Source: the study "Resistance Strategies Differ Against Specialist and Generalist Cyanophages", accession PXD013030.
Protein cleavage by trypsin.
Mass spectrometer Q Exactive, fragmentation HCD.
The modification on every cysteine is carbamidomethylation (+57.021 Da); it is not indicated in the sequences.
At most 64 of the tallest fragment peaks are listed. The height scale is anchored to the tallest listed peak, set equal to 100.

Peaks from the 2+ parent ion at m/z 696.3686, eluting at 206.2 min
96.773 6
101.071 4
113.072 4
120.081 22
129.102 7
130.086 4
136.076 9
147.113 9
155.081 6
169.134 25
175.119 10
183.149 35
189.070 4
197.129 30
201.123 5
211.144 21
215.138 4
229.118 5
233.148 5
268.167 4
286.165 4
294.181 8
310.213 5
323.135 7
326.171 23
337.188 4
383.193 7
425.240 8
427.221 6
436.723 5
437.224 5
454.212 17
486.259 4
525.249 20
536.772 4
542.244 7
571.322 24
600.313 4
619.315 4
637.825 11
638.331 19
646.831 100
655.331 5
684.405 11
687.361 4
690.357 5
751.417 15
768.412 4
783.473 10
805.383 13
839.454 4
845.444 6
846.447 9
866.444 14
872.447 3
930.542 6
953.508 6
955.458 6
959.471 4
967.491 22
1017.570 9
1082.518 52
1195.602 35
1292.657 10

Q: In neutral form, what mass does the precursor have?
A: Mass (neutral) 1390.723 Da, computed as (m/z − 1.00728) × 2.

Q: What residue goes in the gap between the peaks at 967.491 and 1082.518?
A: The interval measures 115.027 and matches aspartate (D), residue mass 115.027.

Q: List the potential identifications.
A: VPLDTDLLACFK, probability 99%

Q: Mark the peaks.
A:
| m/z | ion |
|---|---|
| 147.113 | y(1) +K |
| 294.181 | y(2) +F |
| 454.212 | y(3) +C |
| 525.249 | y(4) +A |
| 638.331 | y(5) +L |
| 751.417 | y(6) +L |
| 866.444 | y(7) +D |
| 967.491 | y(8) +T |
| 1082.518 | y(9) +D |
| 1195.602 | y(10) +L |
| 1292.657 | y(11) +P |
| 646.831 | y(11)^2 |
| 197.129 | b(2) +VP |
| 310.213 | b(3) +L |
| 425.240 | b(4) +D |
| 129.102 | y(1)-H2O |
| 130.086 | y(1)-NH3 |
| 637.825 | y(11)-H2O^2 |
| 169.134 | a(2) |
| 687.361 | p-H2O^2 |
| 183.149 | int. PL-CO |
| 201.123 | int. LD-CO |
| 211.144 | int. PL |
| 229.118 | int. LD |
| 326.171 | int. PLD |
| 427.221 | int. PLDT |
| 542.244 | int. PLDTD |
| 655.331 | int. PLDTDL |
| 120.081 | imm F |